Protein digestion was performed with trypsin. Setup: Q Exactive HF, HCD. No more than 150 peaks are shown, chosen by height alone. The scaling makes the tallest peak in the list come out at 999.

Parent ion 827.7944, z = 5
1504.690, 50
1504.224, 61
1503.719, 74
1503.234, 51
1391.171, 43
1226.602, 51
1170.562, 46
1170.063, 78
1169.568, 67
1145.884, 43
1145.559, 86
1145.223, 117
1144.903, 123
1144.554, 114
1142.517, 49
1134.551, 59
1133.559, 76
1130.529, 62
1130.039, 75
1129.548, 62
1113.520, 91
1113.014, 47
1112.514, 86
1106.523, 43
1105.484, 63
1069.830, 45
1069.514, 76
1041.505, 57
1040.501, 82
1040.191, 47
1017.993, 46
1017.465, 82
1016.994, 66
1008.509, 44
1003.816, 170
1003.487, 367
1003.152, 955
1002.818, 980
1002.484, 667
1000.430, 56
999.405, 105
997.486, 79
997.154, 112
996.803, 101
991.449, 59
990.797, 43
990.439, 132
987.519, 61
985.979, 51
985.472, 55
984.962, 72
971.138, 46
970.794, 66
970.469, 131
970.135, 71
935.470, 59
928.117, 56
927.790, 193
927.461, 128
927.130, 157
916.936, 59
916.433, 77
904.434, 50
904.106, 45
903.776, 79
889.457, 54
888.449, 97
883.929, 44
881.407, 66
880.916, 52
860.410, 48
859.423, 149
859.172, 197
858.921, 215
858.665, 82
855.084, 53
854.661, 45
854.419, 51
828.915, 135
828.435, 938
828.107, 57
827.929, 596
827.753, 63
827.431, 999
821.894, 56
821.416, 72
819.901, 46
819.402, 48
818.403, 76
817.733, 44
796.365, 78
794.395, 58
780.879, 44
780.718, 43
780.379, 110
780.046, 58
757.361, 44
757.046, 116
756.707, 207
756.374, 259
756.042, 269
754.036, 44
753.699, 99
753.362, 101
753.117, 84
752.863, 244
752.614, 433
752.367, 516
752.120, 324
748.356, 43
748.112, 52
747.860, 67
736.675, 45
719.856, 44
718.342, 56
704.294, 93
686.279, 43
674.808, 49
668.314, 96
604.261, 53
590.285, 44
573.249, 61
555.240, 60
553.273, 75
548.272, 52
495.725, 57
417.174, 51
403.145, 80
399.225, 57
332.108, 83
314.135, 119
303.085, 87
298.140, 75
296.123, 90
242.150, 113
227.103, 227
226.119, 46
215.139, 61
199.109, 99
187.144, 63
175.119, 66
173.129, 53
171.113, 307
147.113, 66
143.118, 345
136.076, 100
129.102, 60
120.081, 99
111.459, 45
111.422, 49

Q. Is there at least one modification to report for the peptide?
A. None to report.

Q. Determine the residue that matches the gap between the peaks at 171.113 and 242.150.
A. A residue mass of 71.037, that of alanine (A), matches the observed gap of 71.037.

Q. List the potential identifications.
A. AVASEDMPESLPEAEQLLQQHAGIKDEIDGHQDSYQR - 99%

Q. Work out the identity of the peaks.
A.
| m/z | ion |
|---|---|
| 136.08 | immonium Y |
| 143.12 | a2 |
| 171.11 | b2 |
| 175.12 | y1 |
| 242.15 | b3 |
| 296.12 | int(PES-H2O) |
| 298.14 | int(PEA) |
| 314.14 | int(PES) |
| 332.11 | int(SED) |
| 403.15 | int(ASED) |
| 495.73 | y8²⁺ |
| 553.27 | y4 |
| 555.24 | b6-H2O |
| 573.25 | b6 |
| 686.28 | b7-H2O |
| 704.29 | b7 |
| 780.05 | y20³⁺ |
| 780.38 | y20³⁺ iso1 |
| 780.72 | y20³⁺ iso2 |
| 796.37 | y6 |
| 817.73 | y21³⁺ |
| 880.92 | y15²⁺ |
| 916.43 | y16²⁺ |
| 916.94 | y16²⁺ iso1 |
| 927.13 | y24³⁺ |
| 927.46 | y24³⁺ iso1 |
| 927.79 | y24³⁺ iso2 |
| 928.12 | y24³⁺ iso3 |
| 970.14 | y25³⁺ |
| 970.47 | y25³⁺ iso1 |
| 984.96 | y17²⁺ |
| 985.47 | y17²⁺ iso1 |
| 985.98 | y17²⁺ iso2 |
| 990.44 | y8 |
| 991.45 | y8 iso1 |
| 999.41 | b10-H2O |
| 1002.48 | y26³⁺ |
| 1002.82 | y26³⁺ iso1 |
| 1003.15 | y26³⁺ iso2 |
| 1003.49 | y26³⁺ iso3 |
| 1040.19 | y27³⁺ |
| 1105.48 | y9 |
| 1144.55 | y30³⁺ |
| 1169.57 | y20²⁺ |
| 1170.06 | y20²⁺ iso1 |
| 1170.56 | y20²⁺ iso2 |
| 1503.23 | y26²⁺ |

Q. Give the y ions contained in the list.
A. y1, y4, y6, y8, y9, y15, y16, y17, y20, y21, y24, y25, y26, y27 and y30.

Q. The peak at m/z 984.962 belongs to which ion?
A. The ion observed at m/z 984.962 is y17²⁺. It represents the last 17 residues (HAGIKDEIDGHQDSYQR), charge 2+.

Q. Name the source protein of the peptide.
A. Spectrin beta chain, erythrocytic (SPTB, P11277), residues 1083 to 1119.